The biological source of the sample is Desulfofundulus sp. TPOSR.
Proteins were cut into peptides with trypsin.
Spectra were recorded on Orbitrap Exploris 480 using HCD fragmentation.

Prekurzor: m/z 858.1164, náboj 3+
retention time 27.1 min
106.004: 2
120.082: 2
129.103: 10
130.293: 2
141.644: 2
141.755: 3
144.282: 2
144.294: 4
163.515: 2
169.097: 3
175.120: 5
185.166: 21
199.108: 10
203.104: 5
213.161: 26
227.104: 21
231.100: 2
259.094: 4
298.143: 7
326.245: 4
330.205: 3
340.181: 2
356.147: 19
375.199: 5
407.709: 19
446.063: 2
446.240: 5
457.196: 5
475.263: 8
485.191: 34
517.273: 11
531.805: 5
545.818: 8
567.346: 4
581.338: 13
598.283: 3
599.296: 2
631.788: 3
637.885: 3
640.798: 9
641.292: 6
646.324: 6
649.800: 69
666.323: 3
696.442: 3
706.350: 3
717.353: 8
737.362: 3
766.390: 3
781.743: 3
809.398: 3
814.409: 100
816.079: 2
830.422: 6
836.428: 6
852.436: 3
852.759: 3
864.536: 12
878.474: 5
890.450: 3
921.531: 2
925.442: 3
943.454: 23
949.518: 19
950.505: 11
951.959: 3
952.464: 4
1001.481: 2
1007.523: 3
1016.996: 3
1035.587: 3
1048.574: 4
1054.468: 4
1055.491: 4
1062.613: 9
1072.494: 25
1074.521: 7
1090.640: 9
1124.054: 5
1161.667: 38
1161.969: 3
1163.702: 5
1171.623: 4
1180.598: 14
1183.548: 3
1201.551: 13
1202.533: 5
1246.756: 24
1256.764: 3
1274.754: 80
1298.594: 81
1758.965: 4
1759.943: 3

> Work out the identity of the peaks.
- 169.097: int(PA)
- 175.120: y1
- 185.166: a2
- 199.108: int(PE-CO)
- 213.161: b2
- 227.104: int(PE)
- 231.100: int(EE-CO)
- 259.094: int(EE)
- 298.143: int(APE)
- 326.245: b3
- 356.147: int(PEE)
- 375.199: y3
- 407.709: y8++
- 446.240: y4
- 485.191: int(PEEE)
- 517.273: y5
- 545.818: b10++
- 581.338: b11++
- 637.885: b12++
- 640.798: y12-H2O++
- 641.292: y12-NH3++
- 646.324: y6
- 649.800: y12++
- 696.442: b6
- 706.350: y13++
- 717.353: y7
- 814.409: y8
- 852.436: precursor-NH3+++
- 864.536: b8
- 925.442: y9-H2O
- 943.454: y9
- 1016.996: y19++
- 1072.494: y10
- 1074.521: y20++
- 1090.640: b10
- 1124.054: y21++
- 1161.667: b11
- 1180.598: y22++
- 1201.551: y11
- 1246.756: a12
- 1274.754: b12
- 1298.594: y12

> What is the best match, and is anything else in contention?
1) LVLVDRPAPEALPEEEPAEAAAER	0.99

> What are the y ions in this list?
y1, y3, y4, y5, y6, y7, y8, y9, y10, y11, y12, y13, y19, y20, y21 and y22.

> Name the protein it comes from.
NADH-quinone oxidoreductase subunit I (SAMN02745219_02984, A0A1M6KW33, Desulfofundulus thermosubterraneus), residues 119 to 142.